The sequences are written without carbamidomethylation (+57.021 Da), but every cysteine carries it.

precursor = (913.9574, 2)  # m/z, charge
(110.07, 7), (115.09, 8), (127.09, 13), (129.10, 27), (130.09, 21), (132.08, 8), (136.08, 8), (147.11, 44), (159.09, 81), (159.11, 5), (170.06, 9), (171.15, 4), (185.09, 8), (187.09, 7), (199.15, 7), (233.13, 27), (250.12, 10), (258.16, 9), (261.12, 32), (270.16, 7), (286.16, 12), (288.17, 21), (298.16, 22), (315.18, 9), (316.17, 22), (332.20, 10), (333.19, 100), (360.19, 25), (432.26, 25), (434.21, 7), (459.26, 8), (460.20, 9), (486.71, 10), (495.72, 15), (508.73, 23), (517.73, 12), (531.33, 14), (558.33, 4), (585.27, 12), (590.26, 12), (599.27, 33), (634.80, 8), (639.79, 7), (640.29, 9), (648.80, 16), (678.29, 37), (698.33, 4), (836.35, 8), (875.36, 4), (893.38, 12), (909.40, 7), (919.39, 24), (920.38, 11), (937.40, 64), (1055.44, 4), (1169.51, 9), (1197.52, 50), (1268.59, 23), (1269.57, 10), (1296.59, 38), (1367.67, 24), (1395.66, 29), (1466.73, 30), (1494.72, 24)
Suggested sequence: NYREDGTTPYVVVWK, 0.99
Chemical formula: C84H123N21O25 | Share of listed intensity explained: 82% | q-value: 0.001 | From protein: Translationally-controlled tumor protein homolog (NCU06464, Q7RYV5) | Location: 148-162 | Taxon: Neurospora crassa | Termini: one end was not made by the enzyme
Marked peaks:
147.11	y1
333.19	y2
432.26	y3
531.33	y4
434.21	b3
678.29	b5
836.35	b7
937.40	b8
517.73	b9++
1197.52	b10
599.27	b10++
1296.59	b11
648.80	b11++
1395.66	b12
698.33	b12++
1494.72	b13
129.10	y1-H2O
130.09	y1-NH3
315.18	y2-H2O
316.17	y2-NH3
919.39	b8-H2O
920.38	b8-NH3
460.20	b8-H2O++
508.73	b9-H2O++
590.26	b10-H2O++
639.79	b11-H2O++
640.29	b11-NH3++
250.12	a2
1268.59	a11
1367.67	a12
1466.73	a13
171.15	internal-VV-CO
199.15	internal-VV
233.13	internal-PY-CO
258.16	internal-VW-CO
261.12	internal-PY
286.16	internal-VW
360.19	internal-PYV
459.26	internal-PYVV
558.33	internal-PYVVV
136.08	imm. Y
159.09	imm. W

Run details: The sample originates from Neurospora crassa. Experimental condition: strain: FGSC 2489; genotype: wild type; medium: Vogel's salts, pre-grown on 2% sucrose; treatment: cellobiose; dose: 0.5%; time: 2 minute. Protease for the digest: trypsin. For these measurements the instrument was Q Exactive.